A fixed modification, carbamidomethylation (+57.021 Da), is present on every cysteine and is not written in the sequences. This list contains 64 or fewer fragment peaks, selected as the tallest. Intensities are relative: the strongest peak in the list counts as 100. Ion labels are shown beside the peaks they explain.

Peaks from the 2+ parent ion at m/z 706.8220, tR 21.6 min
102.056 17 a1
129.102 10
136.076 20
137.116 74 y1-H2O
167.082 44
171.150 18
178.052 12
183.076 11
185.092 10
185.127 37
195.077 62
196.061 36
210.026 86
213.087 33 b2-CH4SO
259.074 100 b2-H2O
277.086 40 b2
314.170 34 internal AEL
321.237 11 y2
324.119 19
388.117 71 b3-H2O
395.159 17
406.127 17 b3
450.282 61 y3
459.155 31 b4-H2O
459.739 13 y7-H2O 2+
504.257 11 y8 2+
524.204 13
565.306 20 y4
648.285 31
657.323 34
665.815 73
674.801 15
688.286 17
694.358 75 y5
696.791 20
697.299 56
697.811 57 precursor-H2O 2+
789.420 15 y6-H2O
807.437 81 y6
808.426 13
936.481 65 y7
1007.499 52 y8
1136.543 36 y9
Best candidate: EM(+15.99)EAELEDER(+10.01)K(+8.01), probability 99%
Modified residues: oxidation on M2, a heavy SILAC label on R10 and a heavy SILAC label on K11
Chemical formula: C43[13C]12H91N9[15N]6O25S
Calculated monoisotopic mass: 1411.6256 Da
Mass error: +2.7 ppm
Bonds covered: 8 of 10
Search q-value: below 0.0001
Observed mass: 1411.629 Da
Stretches of unproven order: E1-M2, R10-K11

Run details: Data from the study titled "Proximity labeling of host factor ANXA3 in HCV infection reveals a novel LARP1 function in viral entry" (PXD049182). Recorded for this sample: organism: Homo sapiens; hepatitis C virus; strain: Huh7.5; material: cell lysate streptavidin pull-down; extract: biotinylated proteins, streptavidin enrichment, in-gel trypsin digest. Proteolytic enzyme: trypsin. How were the spectra acquired? On Q Exactive, using HCD.